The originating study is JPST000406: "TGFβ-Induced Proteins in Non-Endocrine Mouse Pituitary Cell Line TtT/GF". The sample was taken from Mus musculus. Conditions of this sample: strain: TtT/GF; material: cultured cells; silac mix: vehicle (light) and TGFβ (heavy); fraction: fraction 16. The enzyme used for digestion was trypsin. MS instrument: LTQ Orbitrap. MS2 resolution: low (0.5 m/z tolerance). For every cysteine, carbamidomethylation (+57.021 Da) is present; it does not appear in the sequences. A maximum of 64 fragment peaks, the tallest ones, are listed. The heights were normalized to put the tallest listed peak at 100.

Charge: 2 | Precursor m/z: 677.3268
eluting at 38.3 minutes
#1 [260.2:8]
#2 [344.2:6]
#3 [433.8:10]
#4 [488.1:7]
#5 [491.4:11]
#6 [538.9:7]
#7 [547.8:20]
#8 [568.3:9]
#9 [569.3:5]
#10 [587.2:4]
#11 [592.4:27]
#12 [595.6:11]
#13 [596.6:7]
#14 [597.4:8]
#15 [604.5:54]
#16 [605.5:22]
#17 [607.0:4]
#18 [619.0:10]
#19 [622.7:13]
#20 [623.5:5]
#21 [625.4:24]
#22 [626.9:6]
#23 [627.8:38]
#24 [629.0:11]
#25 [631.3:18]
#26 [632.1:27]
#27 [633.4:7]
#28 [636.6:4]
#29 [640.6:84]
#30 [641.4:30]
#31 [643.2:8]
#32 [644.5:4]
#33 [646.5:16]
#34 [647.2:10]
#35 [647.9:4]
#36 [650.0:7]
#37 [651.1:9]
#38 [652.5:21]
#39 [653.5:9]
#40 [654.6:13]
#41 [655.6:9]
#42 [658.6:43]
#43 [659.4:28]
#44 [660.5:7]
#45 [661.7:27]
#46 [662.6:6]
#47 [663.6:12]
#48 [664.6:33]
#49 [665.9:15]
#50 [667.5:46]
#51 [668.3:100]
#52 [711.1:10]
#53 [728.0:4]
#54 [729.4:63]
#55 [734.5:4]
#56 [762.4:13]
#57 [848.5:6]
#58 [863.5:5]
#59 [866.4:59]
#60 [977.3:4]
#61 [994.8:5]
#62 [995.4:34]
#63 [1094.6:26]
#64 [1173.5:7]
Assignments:
| m/z | ion |
|---|---|
| 344.2 | y2 +YR[Label:13C(6)] |
| 491.4 | y3 +F |
| 592.4 | y4 +T |
| 729.4 | y5 +H |
| 866.4 | y6 +H |
| 433.8 | y6++ |
| 995.4 | y7 +E |
| 1094.6 | y8 +V |
| 547.8 | y8++ |
| 627.8 | y9++ +C |
| 260.2 | b2 +VC |
| 488.1 | b4 +VE |
| 625.4 | b5 +H |
| 762.4 | b6 +H |
| 863.5 | b7 +T |
| 1173.5 | b9 +FY |
| 848.5 | y6-H2O |
| 977.3 | y7-H2O |
| 619.0 | y9-H2O++ |
| 597.4 | a5 |
| 668.3 | p-H2O++ |
ID: VCVEHHTFYR[Label:13C(6)]
How sure: 0.99
Other possibilities: nothing close
Mods: a heavy SILAC label on R10
Monoisotopic mass: 1352.6391 Da
Mass error: -0.1 ppm
Explained intensity: 42%
Cleavages seen: 9 of 9
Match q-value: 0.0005
Protein match: Band 4.1-like protein 2 (Epb41l2, O70318)
Position in protein: 480-489
Species: Mus musculus